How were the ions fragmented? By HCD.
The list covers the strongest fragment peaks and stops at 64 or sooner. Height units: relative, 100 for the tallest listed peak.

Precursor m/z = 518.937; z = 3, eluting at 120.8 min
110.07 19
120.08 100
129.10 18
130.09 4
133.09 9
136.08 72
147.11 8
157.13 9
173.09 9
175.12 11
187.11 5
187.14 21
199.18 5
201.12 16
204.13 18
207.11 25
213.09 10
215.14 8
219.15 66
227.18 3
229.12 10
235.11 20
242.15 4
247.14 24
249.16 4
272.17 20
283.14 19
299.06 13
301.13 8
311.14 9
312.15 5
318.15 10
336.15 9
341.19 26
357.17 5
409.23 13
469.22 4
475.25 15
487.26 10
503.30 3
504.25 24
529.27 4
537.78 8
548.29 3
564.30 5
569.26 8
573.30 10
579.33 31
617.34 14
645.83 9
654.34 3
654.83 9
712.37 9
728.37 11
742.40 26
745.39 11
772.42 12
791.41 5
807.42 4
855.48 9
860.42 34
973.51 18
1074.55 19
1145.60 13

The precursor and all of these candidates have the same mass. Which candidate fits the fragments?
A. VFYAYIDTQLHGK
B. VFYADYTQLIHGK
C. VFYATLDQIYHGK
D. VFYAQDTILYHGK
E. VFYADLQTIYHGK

VFYATLDQIYHGK, choice C. How many b and y ions match? 10 for A, 10 for B, 16 for C, 12 for D and 12 for E.

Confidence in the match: very strong
Annotated peaks:
110.07	Imm-H
120.08	Imm-F
129.10	y1-H2O
130.09	y1-NH3
136.08	Imm-Y
147.11	y1
173.09	int. AT
187.11	y2-NH3
187.14	int. TL-CO
201.12	int. LD-CO
204.13	y2
207.11	int. YA-CO
215.14	int. TL
219.15	a2
229.12	int. LD
235.11	int. YA
242.15	int. QI
247.14	b2
283.14	int. FY-CO
301.13	int. YH
311.14	int. FY
318.15	int. YAT-H2O
336.15	int. YAT
341.19	y3
357.17	int. LDQ
487.26	y8 2+
504.25	y4
529.27	y9-NH3 2+
537.78	y9 2+
564.30	y10-H2O 2+
573.30	y10 2+
617.34	y5
645.83	y11-H2O 2+
654.83	y11 2+
728.37	y12 2+
745.39	y6
860.42	y7
973.51	y8
1074.55	y9
1145.60	y10